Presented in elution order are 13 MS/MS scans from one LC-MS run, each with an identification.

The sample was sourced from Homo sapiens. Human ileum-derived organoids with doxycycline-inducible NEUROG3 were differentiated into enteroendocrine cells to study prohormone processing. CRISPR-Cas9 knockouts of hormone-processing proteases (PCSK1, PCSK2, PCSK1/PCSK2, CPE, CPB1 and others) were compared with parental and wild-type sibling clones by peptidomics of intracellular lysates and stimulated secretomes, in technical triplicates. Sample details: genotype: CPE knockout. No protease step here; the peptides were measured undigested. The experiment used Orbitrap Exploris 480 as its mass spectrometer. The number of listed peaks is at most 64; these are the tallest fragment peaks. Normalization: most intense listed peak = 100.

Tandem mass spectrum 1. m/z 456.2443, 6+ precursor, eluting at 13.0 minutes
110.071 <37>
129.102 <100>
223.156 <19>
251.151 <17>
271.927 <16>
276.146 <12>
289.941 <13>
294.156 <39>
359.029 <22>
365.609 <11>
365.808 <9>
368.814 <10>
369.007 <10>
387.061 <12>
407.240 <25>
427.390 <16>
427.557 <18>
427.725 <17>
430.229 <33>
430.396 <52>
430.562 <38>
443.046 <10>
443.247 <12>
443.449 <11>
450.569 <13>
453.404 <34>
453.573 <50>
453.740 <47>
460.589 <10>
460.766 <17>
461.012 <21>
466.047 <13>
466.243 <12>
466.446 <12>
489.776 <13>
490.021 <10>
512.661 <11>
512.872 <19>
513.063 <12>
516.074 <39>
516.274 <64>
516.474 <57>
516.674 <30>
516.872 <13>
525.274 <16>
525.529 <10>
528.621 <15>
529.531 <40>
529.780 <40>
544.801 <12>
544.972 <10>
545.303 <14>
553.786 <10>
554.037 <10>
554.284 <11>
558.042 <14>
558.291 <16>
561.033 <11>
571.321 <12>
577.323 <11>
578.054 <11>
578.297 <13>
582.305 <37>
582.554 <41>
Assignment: GVHIPNC[Carbamidomethyl]DKKGFYKKKQC[Carbamidomethyl]RPSKG
How sure: strong, 90%
Runners-up: nothing close
Formula: C119H194N38O32S2; Matched intensity: 38%; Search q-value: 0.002; Measured neutral mass: 2731.422 Da; Order not shown by the fragments: G1-V2, P5-K9, G11-F12, Y13-K14, K15-G23
Fragment assignments:
544.801 y9^2
460.589 y11^3
528.621 y13^3
571.321 y14^3
430.229 y21^6
294.156 b3
407.240 b4
276.146 b3-18
129.102 a2
453.404 prec-17^6
110.071 H immonium
430.396 y21^6 isotope
430.562 y21^6 2nd isotope
453.573 prec-17^6 isotope
453.740 prec-17^6 2nd isotope
545.303 y9^2 isotope

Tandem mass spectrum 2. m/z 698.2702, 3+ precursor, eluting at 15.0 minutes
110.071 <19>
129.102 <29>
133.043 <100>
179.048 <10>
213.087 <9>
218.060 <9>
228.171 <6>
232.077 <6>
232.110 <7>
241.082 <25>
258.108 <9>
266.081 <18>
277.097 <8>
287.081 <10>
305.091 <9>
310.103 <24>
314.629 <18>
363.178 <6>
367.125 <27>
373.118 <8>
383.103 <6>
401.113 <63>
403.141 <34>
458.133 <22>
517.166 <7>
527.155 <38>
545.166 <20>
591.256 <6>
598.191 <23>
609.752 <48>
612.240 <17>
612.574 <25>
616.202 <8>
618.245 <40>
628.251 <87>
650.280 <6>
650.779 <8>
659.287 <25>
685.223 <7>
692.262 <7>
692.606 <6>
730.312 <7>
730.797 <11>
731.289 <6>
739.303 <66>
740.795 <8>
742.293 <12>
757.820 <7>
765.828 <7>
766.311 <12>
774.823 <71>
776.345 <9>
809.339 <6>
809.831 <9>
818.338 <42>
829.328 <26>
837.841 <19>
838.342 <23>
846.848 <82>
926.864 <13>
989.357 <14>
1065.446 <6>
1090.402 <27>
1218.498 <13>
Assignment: [Gln->pyro-Glu]-QEC[Carbamidomethyl]GSAC[Carbamidomethyl]VKTC[Carbamidomethyl]SNPQHSC[Carbamidomethyl]
How sure: very strong, 99%
Runners-up: nothing close
Formula: C79H125N27O32S4; Matched intensity: 83%; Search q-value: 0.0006; Measured neutral mass: 2091.789 Da; Order not shown by the fragments: Q1-E2, P14-Q15
Fragment assignments:
179.048 y1
266.081 y2
403.141 y3
628.251 y5
314.629 y5^2
742.293 y6
829.328 y7
989.357 y8
1090.402 y9
1218.498 y10
609.752 y10^2
659.287 y11^2
739.303 y12^2
774.823 y13^2
818.338 y14^2
846.848 y15^2
926.864 y16^2
618.245 y16^3
241.082 b2
401.113 b3
458.133 b4
545.166 b5
616.202 b6
650.280 y11-18^2
650.779 y11-17^2
766.311 y13-17^2
809.339 y14-18^2
809.831 y14-17^2
837.841 y15-18^2
838.342 y15-17^2
383.103 b3-18
527.155 b5-18
598.191 b6-18
213.087 a2
373.118 a3
692.262 prec-18^3
218.060 internal-C[Carbamidomethyl]G
228.171 internal-VK
232.077 internal-AC[Carbamidomethyl]
287.081 internal-C[Carbamidomethyl]GS-18
305.091 internal-C[Carbamidomethyl]GS
363.178 internal-PQH
110.071 H immonium
133.043 C(cam) immonium

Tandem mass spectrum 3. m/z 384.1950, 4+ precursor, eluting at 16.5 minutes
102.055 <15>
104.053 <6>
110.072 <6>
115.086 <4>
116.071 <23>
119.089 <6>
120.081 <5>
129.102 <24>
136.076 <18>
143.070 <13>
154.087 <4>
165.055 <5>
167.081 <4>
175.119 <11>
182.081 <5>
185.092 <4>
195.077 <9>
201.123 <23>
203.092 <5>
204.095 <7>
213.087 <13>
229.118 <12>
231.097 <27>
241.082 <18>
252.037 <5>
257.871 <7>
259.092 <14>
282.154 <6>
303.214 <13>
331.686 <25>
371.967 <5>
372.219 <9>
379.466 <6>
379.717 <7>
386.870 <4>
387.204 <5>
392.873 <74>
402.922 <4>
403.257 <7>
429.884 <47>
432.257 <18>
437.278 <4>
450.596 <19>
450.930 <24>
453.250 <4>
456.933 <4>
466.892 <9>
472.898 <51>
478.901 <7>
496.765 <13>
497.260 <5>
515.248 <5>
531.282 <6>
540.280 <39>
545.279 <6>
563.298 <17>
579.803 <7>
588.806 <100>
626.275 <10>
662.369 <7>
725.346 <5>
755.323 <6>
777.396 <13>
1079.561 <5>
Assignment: VEEPSSKDVMEKR
How sure: very strong, 99%
Runners-up: nothing close
Formula: C63H108N18O24S; Matched intensity: 56%; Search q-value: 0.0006; Measured neutral mass: 1532.751 Da; Order not shown by the fragments: none
Fragment assignments:
175.119 y1
303.214 y2
432.257 y3
563.298 y4
282.154 y4^2
662.369 y5
331.686 y5^2
777.396 y6
453.250 y7^2
496.765 y8^2
1079.561 y9
540.280 y9^2
588.806 y10^2
392.873 y10^3
478.901 y12^3
229.118 b2
545.279 y4-18
531.282 y9-18^2
579.803 y10-18^2
201.123 a2
167.081 internal-PS-18
185.092 internal-PS
231.097 internal-EE-28
241.082 internal-EE-18
259.092 internal-EE
515.248 internal-PSSKD
102.055 E immonium
104.053 M immonium

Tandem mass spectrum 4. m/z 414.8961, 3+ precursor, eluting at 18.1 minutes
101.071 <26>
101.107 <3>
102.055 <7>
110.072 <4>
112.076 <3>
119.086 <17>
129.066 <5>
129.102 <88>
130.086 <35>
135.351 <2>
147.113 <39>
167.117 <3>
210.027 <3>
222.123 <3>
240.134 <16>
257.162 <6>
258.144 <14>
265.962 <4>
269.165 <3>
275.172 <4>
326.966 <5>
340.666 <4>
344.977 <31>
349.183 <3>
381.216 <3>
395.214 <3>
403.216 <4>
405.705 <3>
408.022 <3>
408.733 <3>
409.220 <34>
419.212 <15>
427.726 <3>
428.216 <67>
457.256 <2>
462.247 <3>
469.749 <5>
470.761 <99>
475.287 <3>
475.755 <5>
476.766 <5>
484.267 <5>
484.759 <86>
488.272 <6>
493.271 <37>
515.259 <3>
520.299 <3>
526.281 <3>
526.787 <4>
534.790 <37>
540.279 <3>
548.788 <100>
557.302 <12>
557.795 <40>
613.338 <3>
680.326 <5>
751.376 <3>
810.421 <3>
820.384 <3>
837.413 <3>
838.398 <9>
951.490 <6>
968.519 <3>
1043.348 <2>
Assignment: [Gln->pyro-Glu]-QRLRC[Carbamidomethyl]ASIQK
How sure: very strong, 99%
Runners-up: nothing close
Formula: C51H91N19O15S; Matched intensity: 59%; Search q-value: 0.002; Measured neutral mass: 1241.666 Da; Order not shown by the fragments: Q1-R2, L3-R4
Fragment assignments:
147.113 y1
275.172 y2
475.287 y4
488.272 y8^2
269.165 b4^2
349.183 b5^2
428.216 b7^2
484.759 b8^2
548.788 b9^2
129.102 y1-18
130.086 y1-17
257.162 y2-18
258.144 y2-17
520.299 b4-17
680.326 b5-17
340.666 b5-17^2
837.413 b7-18
838.398 b7-17
419.212 b7-18^2
951.490 b8-17
475.755 b8-18^2
540.279 b9-17^2
409.220 prec-17^3
101.071 Q immonium
101.107 K immonium

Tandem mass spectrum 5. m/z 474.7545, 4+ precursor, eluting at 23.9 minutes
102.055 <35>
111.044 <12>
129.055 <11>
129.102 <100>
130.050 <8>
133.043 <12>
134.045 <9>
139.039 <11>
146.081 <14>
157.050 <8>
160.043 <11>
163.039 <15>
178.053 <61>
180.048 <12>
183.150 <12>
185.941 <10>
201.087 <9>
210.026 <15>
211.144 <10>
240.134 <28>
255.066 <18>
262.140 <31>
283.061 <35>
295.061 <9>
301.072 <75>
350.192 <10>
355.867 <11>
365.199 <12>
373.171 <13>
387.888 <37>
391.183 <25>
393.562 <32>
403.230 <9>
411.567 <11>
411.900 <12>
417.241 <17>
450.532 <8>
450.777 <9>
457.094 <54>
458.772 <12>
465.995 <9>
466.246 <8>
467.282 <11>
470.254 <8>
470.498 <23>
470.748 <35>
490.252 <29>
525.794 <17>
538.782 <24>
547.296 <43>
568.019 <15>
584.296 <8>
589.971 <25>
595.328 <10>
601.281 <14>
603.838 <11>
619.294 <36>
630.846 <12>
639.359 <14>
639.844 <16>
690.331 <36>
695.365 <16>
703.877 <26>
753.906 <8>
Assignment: KPLLEKSHC[Carbamidomethyl]IAEVEKD
How sure: very strong, 99%
Runners-up: nothing close
Formula: C82H138N22O27S; Matched intensity: 39%; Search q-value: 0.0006; Measured neutral mass: 1894.989 Da; Order not shown by the fragments: P2-H8
Fragment assignments:
134.045 y1
262.140 y2
391.183 y3
490.252 y4
619.294 y5
690.331 y6
589.971 y15^3
467.282 b8^2
547.296 b9^2
365.199 b9^3
603.838 b10^2
639.359 b11^2
703.877 b12^2
373.171 y3-18
601.281 y5-18
538.782 b9-17^2
595.328 b10-17^2
630.846 b11-17^2
695.365 b12-17^2
470.254 prec-18^4
470.498 prec-17^4
102.055 E immonium
133.043 C(cam) immonium
470.748 prec-17^4 isotope

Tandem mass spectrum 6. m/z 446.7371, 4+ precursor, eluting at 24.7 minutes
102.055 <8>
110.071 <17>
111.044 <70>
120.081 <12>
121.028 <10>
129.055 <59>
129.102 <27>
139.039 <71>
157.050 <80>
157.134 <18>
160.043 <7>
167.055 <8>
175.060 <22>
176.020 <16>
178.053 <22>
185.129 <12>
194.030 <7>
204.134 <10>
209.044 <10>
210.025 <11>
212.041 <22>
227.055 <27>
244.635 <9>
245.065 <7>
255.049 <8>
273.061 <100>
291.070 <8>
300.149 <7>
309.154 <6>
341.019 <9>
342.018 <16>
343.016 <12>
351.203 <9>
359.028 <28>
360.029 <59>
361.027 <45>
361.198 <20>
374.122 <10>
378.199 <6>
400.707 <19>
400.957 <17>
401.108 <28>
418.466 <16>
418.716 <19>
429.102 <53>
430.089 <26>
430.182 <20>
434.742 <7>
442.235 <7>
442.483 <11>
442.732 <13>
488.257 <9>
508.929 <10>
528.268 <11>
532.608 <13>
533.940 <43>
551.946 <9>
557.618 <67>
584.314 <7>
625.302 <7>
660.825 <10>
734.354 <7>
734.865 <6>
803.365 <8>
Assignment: IAHRFKDLGEEHFKG
How sure: very strong, 99%
Runners-up: nothing close
Formula: C81H122N24O22; Matched intensity: 26%; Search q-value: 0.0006; Measured neutral mass: 1782.919 Da; Order not shown by the fragments: H3-D7, G9-E10, K14-G15
Fragment assignments:
204.134 y2
351.203 y3
488.257 y4
244.635 y4^2
309.154 y5^2
803.365 y7
533.940 y13^3
400.707 y13^4
557.618 y14^3
418.466 y14^4
185.129 b2
434.742 b7^2
584.314 b10^2
300.149 y5-18^2
157.134 a2
442.235 prec-18^4
442.483 prec-17^4
102.055 E immonium
110.071 H immonium
120.081 F immonium
400.957 y13^4 isotope
418.716 y14^4 isotope
442.732 prec-17^4 isotope

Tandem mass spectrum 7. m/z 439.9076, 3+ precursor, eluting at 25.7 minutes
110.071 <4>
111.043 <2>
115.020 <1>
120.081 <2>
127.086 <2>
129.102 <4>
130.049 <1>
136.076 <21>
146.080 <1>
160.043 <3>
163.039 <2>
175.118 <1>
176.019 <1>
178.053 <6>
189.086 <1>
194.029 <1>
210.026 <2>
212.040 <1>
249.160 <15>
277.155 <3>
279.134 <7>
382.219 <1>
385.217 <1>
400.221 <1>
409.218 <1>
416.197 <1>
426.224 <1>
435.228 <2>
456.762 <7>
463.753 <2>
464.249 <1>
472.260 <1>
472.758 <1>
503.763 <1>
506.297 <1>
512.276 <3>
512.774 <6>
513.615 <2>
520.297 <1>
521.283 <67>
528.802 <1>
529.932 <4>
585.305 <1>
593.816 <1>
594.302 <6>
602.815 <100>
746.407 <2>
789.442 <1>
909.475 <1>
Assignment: LYEIARRHPY
How sure: very strong, 99%
Runners-up: nothing close
Formula: C61H92N18O15; Matched intensity: 80%; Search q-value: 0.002; Measured neutral mass: 1316.701 Da; Order not shown by the fragments: A5-R7, P9-Y10
Fragment assignments:
279.134 y2
416.197 y3
400.221 y6^2
456.762 y7^2
521.283 y8^2
602.815 y9^2
277.155 b2
520.297 b8^2
512.276 y8-18^2
512.774 y8-17^2
593.816 y9-18^2
594.302 y9-17^2
249.160 a2
110.071 H immonium
136.076 Y immonium

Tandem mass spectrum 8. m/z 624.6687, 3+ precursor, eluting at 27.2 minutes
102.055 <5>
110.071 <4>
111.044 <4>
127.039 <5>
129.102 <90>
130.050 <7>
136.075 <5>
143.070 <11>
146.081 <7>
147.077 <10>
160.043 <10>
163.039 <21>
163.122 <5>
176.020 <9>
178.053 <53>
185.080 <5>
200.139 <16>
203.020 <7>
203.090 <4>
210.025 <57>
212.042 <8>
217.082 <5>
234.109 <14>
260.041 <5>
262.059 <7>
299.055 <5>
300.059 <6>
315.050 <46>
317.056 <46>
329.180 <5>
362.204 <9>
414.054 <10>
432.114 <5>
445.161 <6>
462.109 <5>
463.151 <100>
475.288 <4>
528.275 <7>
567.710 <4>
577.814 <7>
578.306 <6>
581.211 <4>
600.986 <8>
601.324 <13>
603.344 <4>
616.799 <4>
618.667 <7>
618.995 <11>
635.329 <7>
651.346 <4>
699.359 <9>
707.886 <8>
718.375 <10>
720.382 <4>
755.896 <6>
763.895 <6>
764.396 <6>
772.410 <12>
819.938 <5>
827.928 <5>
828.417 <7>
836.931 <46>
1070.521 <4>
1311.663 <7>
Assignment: AKEELERQAVDQIKSQ
How sure: very strong, 99%
Runners-up: nothing close
Formula: C78H134N24O29; Matched intensity: 32%; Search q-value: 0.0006; Measured neutral mass: 1870.984 Da; Order not shown by the fragments: E6-A9
Fragment assignments:
147.077 y1
234.109 y2
362.204 y3
475.288 y4
603.344 y5
718.375 y6
651.346 y11^2
707.886 y12^2
772.410 y13^2
836.931 y14^2
600.986 y15^3
200.139 b2
329.180 b3
528.275 b9^2
577.814 b10^2
635.329 b11^2
699.359 b12^2
755.896 b13^2
819.938 b14^2
130.050 y1-17
217.082 y2-17
578.306 y10-17^2
763.895 y13-17^2
827.928 y14-18^2
828.417 y14-17^2
618.667 prec-18^3
618.995 prec-17^3
102.055 E immonium
601.324 y15^3 isotope
764.396 y13-17^2 isotope

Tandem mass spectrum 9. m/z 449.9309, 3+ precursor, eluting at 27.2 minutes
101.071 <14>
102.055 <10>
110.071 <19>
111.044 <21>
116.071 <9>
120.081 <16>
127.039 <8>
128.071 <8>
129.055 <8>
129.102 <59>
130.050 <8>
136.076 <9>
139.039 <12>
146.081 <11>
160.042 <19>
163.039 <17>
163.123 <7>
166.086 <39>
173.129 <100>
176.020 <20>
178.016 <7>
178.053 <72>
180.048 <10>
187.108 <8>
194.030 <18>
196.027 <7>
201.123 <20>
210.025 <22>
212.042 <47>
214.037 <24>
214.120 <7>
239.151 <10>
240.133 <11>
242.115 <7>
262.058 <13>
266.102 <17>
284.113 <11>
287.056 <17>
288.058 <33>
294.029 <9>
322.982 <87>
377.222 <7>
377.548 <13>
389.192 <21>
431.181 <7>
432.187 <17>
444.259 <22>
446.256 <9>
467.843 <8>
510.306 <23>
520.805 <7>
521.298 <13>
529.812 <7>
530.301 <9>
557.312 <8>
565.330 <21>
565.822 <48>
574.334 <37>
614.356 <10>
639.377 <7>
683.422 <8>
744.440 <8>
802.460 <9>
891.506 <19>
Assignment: SIQKFGERALKA
How sure: strong, 90%
Runners-up: nothing close
Formula: C60H102N18O17; Matched intensity: 29%; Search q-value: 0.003; Measured neutral mass: 1346.771 Da; Order not shown by the fragments: S1-I2, G6-L10, K11-A12
Fragment assignments:
744.440 y7
891.506 y8
446.256 y8^2
510.306 y9^2
574.334 y10^2
201.123 b2
565.822 b10^2
565.330 y10-18^2
557.312 b10-17^2
173.129 a2
444.259 prec-17^3
101.071 Q immonium
102.055 E immonium
120.081 F immonium

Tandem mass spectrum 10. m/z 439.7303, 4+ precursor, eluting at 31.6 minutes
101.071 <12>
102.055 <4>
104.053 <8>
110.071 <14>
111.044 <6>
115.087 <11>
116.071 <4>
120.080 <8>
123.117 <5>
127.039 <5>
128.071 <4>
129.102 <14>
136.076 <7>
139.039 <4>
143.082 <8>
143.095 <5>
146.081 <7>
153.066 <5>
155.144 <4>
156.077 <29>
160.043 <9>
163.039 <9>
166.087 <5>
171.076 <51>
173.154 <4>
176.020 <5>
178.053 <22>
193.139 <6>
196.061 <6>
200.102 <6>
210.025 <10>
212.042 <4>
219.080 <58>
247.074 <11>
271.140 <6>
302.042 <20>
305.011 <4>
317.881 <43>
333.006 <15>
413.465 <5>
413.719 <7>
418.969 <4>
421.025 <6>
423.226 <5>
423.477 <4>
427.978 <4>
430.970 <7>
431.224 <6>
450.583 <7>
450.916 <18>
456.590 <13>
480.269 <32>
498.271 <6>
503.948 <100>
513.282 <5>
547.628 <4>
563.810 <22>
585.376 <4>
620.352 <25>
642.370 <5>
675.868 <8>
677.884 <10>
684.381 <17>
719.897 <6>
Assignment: DMAAQITKRKWEAAH
How sure: very strong, 99%
Runners-up: nothing close
Formula: C76H122N24O22S; Matched intensity: 51%; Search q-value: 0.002; Measured neutral mass: 1754.892 Da; Order not shown by the fragments: K8-A14
Fragment assignments:
156.077 y1
513.282 y8^2
563.810 y9^2
620.352 y10^2
684.381 y11^2
456.590 y11^3
719.897 y12^2
480.269 y12^3
503.948 y13^3
547.628 y14^3
247.074 b2
675.868 y11-17^2
219.080 a2
115.087 internal-AA-28
143.082 internal-AA
200.102 internal-AQ
271.140 internal-AAQ
101.071 Q immonium
102.055 E immonium
104.053 M immonium
110.071 H immonium

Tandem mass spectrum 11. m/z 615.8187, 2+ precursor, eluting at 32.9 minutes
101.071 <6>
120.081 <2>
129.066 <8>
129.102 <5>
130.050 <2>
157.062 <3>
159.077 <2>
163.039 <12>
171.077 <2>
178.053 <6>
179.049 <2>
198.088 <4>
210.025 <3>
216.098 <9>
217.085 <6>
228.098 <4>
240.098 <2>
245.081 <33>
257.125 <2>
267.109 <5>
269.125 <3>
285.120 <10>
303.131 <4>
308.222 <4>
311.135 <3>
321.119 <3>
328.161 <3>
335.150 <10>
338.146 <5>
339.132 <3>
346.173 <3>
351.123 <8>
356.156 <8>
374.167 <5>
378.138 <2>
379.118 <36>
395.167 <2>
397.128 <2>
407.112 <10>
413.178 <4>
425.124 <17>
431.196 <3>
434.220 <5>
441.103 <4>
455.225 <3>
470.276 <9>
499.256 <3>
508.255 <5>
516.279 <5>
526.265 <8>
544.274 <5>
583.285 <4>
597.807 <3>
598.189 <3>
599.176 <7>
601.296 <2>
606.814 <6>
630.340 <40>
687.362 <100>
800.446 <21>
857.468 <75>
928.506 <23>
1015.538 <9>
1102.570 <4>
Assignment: GASSAGLGPVVRC[Carbamidomethyl]
How sure: very strong, 99%
Runners-up: nothing close
Formula: C50H87N17O17S; Matched intensity: 62%; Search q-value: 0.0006; Measured neutral mass: 1229.623 Da; Order not shown by the fragments: G1-A2, P9-V10
Fragment assignments:
179.049 y1
335.150 y2
434.220 y3
630.340 y5
687.362 y6
800.446 y7
857.468 y8
928.506 y9
1015.538 y10
1102.570 y11
129.066 b2
216.098 b3
303.131 b4
374.167 b5
544.274 b7
601.296 b8
198.088 b3-18
285.120 b4-18
356.156 b5-18
413.178 b6-18
526.265 b7-18
583.285 b8-18
101.071 a2
346.173 a5
516.279 a7
606.814 prec-18^2
159.077 internal-AS

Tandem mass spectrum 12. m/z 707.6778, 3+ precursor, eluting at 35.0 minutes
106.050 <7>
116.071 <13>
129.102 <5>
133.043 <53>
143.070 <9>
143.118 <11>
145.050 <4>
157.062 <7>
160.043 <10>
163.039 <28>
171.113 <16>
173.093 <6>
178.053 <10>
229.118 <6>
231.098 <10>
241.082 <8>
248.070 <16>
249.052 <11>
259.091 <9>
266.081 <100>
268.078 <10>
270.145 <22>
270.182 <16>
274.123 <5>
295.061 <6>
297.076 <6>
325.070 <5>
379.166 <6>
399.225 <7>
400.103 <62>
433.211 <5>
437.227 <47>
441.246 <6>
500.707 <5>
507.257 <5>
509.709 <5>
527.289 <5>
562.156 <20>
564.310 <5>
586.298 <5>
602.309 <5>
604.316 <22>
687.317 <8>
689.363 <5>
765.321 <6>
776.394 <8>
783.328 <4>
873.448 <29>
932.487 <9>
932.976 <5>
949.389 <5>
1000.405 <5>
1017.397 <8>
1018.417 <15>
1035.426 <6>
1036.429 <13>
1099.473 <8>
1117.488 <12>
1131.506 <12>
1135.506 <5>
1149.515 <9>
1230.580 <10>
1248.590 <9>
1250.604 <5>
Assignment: EEATNTHPPASLPSQKYPGP
How sure: very strong, 99%
Runners-up: nothing close
Formula: C93H141N25O32; Matched intensity: 27%; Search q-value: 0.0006; Measured neutral mass: 2120.012 Da; Order not shown by the fragments: A3-H7, P8-S11, Q15-K16
Fragment assignments:
116.071 y1
173.093 y2
270.145 y3
433.211 y4
689.363 y6
776.394 y7
873.448 y8
437.227 y8^2
259.091 b2
783.328 b7
1135.506 b11
1248.590 b12
241.082 b2-18
765.321 b7-18
1117.488 b11-18
1230.580 b12-18
231.098 a2
441.246 internal-PSQK
507.257 internal-SQKY
Probable co-eluting peptide: GIVEQC[Carbamidomethyl]C[Carbamidomethyl]TSIC[Carbamidomethyl]S (2+), giving y1 106.050, b2 171.113, y2 266.081, b3 270.182, y3 379.166, b4 399.225, b6 687.317, b9 1035.426

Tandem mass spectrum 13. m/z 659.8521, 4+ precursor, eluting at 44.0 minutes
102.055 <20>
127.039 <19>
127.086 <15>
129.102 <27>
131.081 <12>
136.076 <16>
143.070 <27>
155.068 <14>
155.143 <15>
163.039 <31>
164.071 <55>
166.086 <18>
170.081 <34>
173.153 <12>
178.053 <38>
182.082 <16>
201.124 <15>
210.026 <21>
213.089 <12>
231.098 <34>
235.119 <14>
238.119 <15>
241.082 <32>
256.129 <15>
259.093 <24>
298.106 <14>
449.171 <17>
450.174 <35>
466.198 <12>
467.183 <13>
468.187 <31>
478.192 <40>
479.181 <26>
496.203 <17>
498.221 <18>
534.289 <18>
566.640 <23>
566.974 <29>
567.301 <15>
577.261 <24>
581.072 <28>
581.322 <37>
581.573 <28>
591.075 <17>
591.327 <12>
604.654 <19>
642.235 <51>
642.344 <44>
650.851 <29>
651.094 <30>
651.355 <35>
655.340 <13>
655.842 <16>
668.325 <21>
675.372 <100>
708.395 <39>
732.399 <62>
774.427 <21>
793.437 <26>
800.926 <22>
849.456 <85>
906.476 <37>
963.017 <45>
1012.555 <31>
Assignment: EEGPTVVLNPHPSLGYKEIRKGES
How sure: strong, 90%
Runners-up: nothing close
Formula: C116H186N32O38; Matched intensity: 53%; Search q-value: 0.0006; Measured neutral mass: 2635.379 Da; Order not shown by the fragments: P4-T5, P12-S24
Fragment assignments:
732.399 y13^2
800.926 y14^2
534.289 y14^3
849.456 y15^2
566.640 y15^3
906.476 y16^2
604.654 y16^3
963.017 y17^2
642.344 y17^3
1012.555 y18^2
675.372 y18^3
708.395 y19^3
774.427 y21^3
581.072 y21^4
793.437 y22^3
259.093 b2
241.082 b2-18
298.106 b3-18
496.203 b5-18
102.055 a1
231.098 a2
201.124 internal-TV
235.119 internal-PH
238.119 internal-GPT-18
256.129 internal-GPT
136.076 Y immonium
566.974 y15^3 isotope
581.322 y21^4 isotope
581.573 y21^4 2nd isotope